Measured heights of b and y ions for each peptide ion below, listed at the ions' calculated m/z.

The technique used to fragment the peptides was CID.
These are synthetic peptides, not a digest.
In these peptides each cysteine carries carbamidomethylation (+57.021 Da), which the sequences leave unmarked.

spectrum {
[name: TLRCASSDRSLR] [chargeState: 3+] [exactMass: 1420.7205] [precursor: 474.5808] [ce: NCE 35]
175.119  18 y1; 188.121  2 y3++; 215.139  4 b2
266.139  100 b4++; 266.172  100 y4++; 288.203  15 y2
301.658  4 b5++; 323.685  12 y5++; 345.174  4 b6++
367.201  7 y6++; 371.240  10 b3; 375.235  26 y3
410.717  9 y7++; 446.203  24 b8++; 446.236  24 y8++
524.254  18 b9++; 526.251  46 y9++; 531.271  8 b4
531.336  8 y4; 567.770  13 b10++; 602.308  17 b5
604.302  1 y10++; 624.312  42 b11++; 646.363  4 y5
689.340  9 b6; 733.395  1 y6; 776.372  3 b7
820.427  1 y7; 891.399  39 b8; 891.464  39 y8
1051.495  1 y9
}

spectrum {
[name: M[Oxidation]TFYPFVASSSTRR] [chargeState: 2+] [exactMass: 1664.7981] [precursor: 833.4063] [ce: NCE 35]
249.090  8 b2; 331.220  2 y2; 382.704  3 y7++
396.159  18 b3; 432.238  5 y8++; 432.268  5 y3
519.300  5 y4; 554.299  33 y10++; 559.222  15 b4
606.332  3 y5; 635.831  24 y11++; 656.275  8 b5
693.364  8 y6; 709.365  24 y12++; 746.350  14 b13++
759.889  61 y13++; 764.401  14 y7; 803.343  100 b6
863.469  6 y8; 902.412  4 b7; 973.449  4 b8
1010.538  3 y9; 1060.481  5 b9; 1107.591  19 y10
1147.513  3 b10; 1234.545  2 b11; 1270.654  1 y11
1335.593  1 b12; 1491.694  18 b13; 1518.770  7 y13
}

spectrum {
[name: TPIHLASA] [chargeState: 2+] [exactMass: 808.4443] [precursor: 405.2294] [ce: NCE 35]
177.087  60 y2; 199.108  8 b2; 225.129  1 b4++
248.124  7 y3; 249.637  1 y5++; 281.671  3 b5++
306.179  1 y6++; 312.192  6 b3; 317.190  18 b6++
354.706  44 y7++; 360.706  95 b7++; 449.251  10 b4
498.267  10 y5; 562.335  20 b5; 611.351  18 y6
633.372  100 b6; 708.404  8 y7; 720.404  21 b7
}

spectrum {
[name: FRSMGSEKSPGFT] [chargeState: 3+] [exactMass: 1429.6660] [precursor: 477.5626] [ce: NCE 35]
196.108  1 b3++; 261.628  1 b4++; 267.134  1 y2
290.139  1 b5++; 304.177  1 b2; 333.655  1 b6++
383.193  1 y7++; 391.209  1 b3; 398.176  4 b7++
421.208  2 y4; 426.709  3 y8++; 455.219  2 y9++
462.224  3 b8++; 505.740  2 b9++; 508.240  1 y5
522.249  1 b4; 554.266  1 b10++; 564.255  1 y11++
579.271  2 b5; 582.777  13 b11++; 636.335  2 y6
642.306  1 y12++; 656.311  100 b12++; 666.303  2 b6
765.378  1 y7; 795.345  2 b7; 852.410  1 y8
909.431  1 y9; 923.440  1 b8; 1010.472  1 b9
}

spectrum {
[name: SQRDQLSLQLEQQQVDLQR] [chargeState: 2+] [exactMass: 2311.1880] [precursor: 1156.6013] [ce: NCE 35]
372.199  3 b3; 416.262  45 y3; 487.226  26 b4
531.289  7 y4; 572.291  1 y9++; 585.317  1 b10++
615.284  5 b5; 628.833  1 y10++; 630.357  3 y5
649.839  1 b11++; 713.868  1 b12++; 728.369  7 b6
749.405  1 y12++; 758.416  5 y6; 815.401  5 b7
841.926  2 b14++; 849.463  1 y14++; 886.474  5 y7
891.461  1 b15++; 913.492  1 y15++; 928.485  9 b8
948.974  2 b16++; 971.005  1 y16++; 1005.516  1 b17++
1014.533  29 y8; 1049.056  12 y17++; 1056.543  16 b9
1113.085  4 y18++; 1143.575  10 y9; 1169.627  8 b10
1256.659  17 y10; 1298.670  41 b11; 1384.718  10 y11
1426.729  8 b12; 1497.802  12 y12; 1554.787  7 b13
1584.834  16 y13; 1682.846  6 b14; 1697.918  9 y14
1781.914  9 b15; 1825.977  31 y15; 1896.941  100 b16
1941.004  6 y16
}

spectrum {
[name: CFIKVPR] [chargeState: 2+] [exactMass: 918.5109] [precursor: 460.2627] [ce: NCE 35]
175.119  8 y1; 250.171  1 y4++; 272.172  37 y2
275.146  1 b4++; 306.713  6 y5++; 308.106  49 b2
324.681  1 b5++; 371.240  48 y3; 373.207  1 b6++
380.247  14 y6++; 421.190  36 b3; 499.335  98 y4
549.285  4 b4; 612.419  100 y5; 648.354  11 b5
745.407  2 b6; 759.488  3 y6
}

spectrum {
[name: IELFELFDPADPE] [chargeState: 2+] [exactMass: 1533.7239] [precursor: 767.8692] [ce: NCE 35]
243.134  3 b2; 245.113  23 y2; 356.218  3 b3
360.140  7 y3; 431.177  1 y4; 503.286  6 b4
528.230  41 y5; 632.329  23 b5; 643.257  97 y6
745.413  38 b6; 790.325  24 y7; 892.482  100 b7
903.409  30 y8; 1007.508  45 b8; 1032.452  10 y9
1104.561  1 b9; 1175.598  10 b10; 1179.520  3 y10
1290.625  72 b11; 1292.604  3 y11; 1387.678  1 b12
1421.647  1 y12
}

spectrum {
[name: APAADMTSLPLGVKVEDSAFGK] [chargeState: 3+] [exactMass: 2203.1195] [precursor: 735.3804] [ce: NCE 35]
240.134  6 b3; 255.140  1 y5++; 311.171  8 b4
351.203  4 y3; 377.174  1 y7++; 422.240  1 y4
426.198  12 b5; 490.756  4 y9++; 509.272  21 y5
540.290  5 y10++; 557.239  8 b6; 568.801  5 y11++
624.299  6 y6; 658.286  8 b7; 673.869  38 y13++
676.866  2 b14++; 726.400  41 b15++; 730.411  1 y14++
745.319  2 b8; 753.341  9 y7; 773.927  34 y15++
790.921  1 b16++; 824.451  56 y16++; 848.435  15 b17++
852.410  13 y8; 858.403  9 b9; 889.971  55 y17++
927.469  2 b19++; 947.485  89 y18++; 955.455  4 b10
980.505  9 y9; 983.004  69 y19++; 1001.004  3 b20++
1018.522  100 y20++; 1029.514  3 b21++; 1067.048  4 y21++
1068.539  5 b11; 1079.573  3 y10; 1125.561  3 b12
1136.595  4 y11; 1224.629  5 b13; 1249.679  1 y12
1346.731  9 y13; 1647.895  1 y16
}

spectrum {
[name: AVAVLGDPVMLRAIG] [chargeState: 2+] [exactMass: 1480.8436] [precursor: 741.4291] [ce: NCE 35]
242.150  7 b3; 260.160  1 y3; 341.218  20 b4
380.231  1 y7++; 416.262  21 y4; 454.302  29 b5
486.271  1 y9++; 511.324  11 b6; 514.781  1 y10++
529.346  15 y5; 571.324  4 y11++; 611.852  21 b12++
620.858  16 y12++; 626.351  29 b7; 647.371  100 b13++
656.376  16 y13++; 660.386  15 y6; 703.913  70 b14++
705.911  1 y14++; 723.404  7 b8; 759.455  2 y7
822.472  12 b9; 856.507  58 y8; 953.512  29 b10
971.534  23 y9; 1028.556  98 y10; 1066.597  26 b11
1141.640  34 y11; 1222.698  9 b12; 1240.708  4 y12
1293.735  13 b13; 1311.745  2 y13
}

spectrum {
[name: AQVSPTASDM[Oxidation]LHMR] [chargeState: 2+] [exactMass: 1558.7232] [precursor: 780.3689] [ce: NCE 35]
299.171  3 b3; 306.159  1 y2; 386.203  4 b4
443.218  1 y3; 453.202  2 y7++; 483.256  2 b5
539.244  2 y9++; 556.302  100 y4; 584.304  2 b6
587.771  10 y10++; 631.287  21 y11++; 655.341  3 b7
680.821  17 y12++; 693.313  2 b13++; 703.338  6 y5
742.373  5 b8; 818.365  3 y6; 857.400  4 b9
905.397  9 y7; 976.434  4 y8; 1004.435  11 b10
1077.482  2 y9; 1117.519  1 b11; 1174.534  24 y10
1254.578  1 b12; 1261.566  6 y11; 1360.635  3 y12
1385.619  5 b13
}

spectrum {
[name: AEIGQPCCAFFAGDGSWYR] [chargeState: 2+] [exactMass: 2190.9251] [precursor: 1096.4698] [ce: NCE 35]
314.171  1 b3; 338.182  2 y2; 371.193  1 b4
499.251  13 b5; 524.262  7 y3; 529.738  1 y9++
596.304  1 b6; 603.272  1 y10++; 611.294  5 y4
668.315  33 y5; 756.334  4 b7; 783.342  19 y6
798.822  1 y13++; 840.363  50 y7; 847.348  58 y14++
911.377  54 y15++; 911.401  54 y8; 916.365  5 b8
939.888  28 y16++; 987.402  17 b9; 996.430  47 y17++
1058.469  47 y9; 1134.471  18 b10; 1205.537  21 y10
1276.575  12 y11; 1281.539  20 b11; 1352.576  20 b12
1409.598  8 b13; 1436.605  9 y12; 1524.625  14 b14
1581.646  2 b15; 1596.636  3 y13; 1668.678  2 b16
1693.689  100 y14; 1821.747  1 y15; 1854.757  2 b17
1878.769  1 y16
}